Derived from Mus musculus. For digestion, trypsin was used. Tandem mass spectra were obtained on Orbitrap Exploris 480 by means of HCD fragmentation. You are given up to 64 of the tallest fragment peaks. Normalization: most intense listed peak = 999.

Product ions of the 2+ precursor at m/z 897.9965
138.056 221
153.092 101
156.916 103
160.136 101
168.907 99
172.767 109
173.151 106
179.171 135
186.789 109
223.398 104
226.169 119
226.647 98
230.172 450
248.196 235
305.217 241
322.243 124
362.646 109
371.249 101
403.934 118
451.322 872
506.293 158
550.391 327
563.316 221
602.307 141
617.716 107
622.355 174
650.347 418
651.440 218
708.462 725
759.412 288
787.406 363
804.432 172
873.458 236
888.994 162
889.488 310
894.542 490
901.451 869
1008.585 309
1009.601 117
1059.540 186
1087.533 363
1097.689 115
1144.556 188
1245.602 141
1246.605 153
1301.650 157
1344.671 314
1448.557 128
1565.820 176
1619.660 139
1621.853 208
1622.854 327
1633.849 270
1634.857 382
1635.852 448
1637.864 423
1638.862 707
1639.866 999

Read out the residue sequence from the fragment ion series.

The uncharged mass of the precursor at m/z 897.9965 (2+) is 1793.978 Da.

y ladder (C-terminus first), start = water + proton (19.018):
y1 451.322: +432.304 = K(+304.21)
y2 550.391: +99.069 = V
y3 651.440: +101.049 = T
y4 708.462: +57.022 = G
y5 894.542: +186.080 = W
y6 1008.585: +114.043 = N
Remaining mass between the last y ion and MH+: 786.40 = a stretch of undetermined residues

The b ladder begins at 1.007 (a proton) and is read from the N-terminus:
b? 506.293: +505.286 = a mass that would fit N + S, after taking off the terminal +304.21
b? 563.316: +57.023 = G
b? 650.347: +87.031 = S
b? 787.406: +137.059 = H
b? 901.451: +114.045 = N
b? 1087.533: +186.082 = W
b? 1144.556: +57.023 = G
b? 1245.602: +101.046 = T
b? 1344.671: +99.069 = V
Whole peptide (MH+, less water) minus the last b ion: 432.30 = K(+304.21)

Combined: <gap 505.286>GSHNWGTVK[TMTpro]. These steps give only the mass of each gap.

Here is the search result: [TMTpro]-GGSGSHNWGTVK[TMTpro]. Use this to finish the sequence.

- [TMTpro]-GGS: calculated 505.282, observed 505.286
Total: 1793.967 Da calculated, 1793.978 Da from the precursor.

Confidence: firm
Fragment assignments: 305.22 whole tag, 451.32 y1, 506.29 b3, 550.39 y2, 563.32 b4, 622.36 a5, 650.35 b5, 651.44 y3, 708.46 y4, 759.41 a6, 787.41 b6, 873.46 a7, 888.99 precursor-H2O++, 889.49 precursor-NH3++, 894.54 y5, 901.45 b7, 1008.59 y6, 1059.54 a8, 1087.53 b8, 1144.56 b9, 1245.60 b10, 1246.61 b10 M+1, 1344.67 b11